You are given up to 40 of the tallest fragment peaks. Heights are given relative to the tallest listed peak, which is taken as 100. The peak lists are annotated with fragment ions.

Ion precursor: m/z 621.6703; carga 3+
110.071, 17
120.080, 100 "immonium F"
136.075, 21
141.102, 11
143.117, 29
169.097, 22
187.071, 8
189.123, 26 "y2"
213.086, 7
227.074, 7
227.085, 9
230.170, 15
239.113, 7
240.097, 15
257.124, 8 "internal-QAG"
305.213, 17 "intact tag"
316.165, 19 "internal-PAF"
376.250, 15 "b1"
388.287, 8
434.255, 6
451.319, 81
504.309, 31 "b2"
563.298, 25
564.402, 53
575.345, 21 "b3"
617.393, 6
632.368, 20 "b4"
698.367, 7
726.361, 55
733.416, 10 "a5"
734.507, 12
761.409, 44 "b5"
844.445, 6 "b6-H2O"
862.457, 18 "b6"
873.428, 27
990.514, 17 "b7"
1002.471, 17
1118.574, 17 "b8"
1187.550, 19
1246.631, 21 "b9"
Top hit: [TMTpro]-AQAGETQQQPAFIGL
ID confidence: secure
Modified residues: a TMTpro tag on the N-terminus; Bond coverage: 10 of 14; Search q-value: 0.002; Residues the ladder does not order: P10-I13, G14-L15

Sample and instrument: The digest was prepared with trypsin. Spectra from Orbitrap Exploris 480. Fragment peaks have been charge-reduced to 1+ wherever their charge could be determined.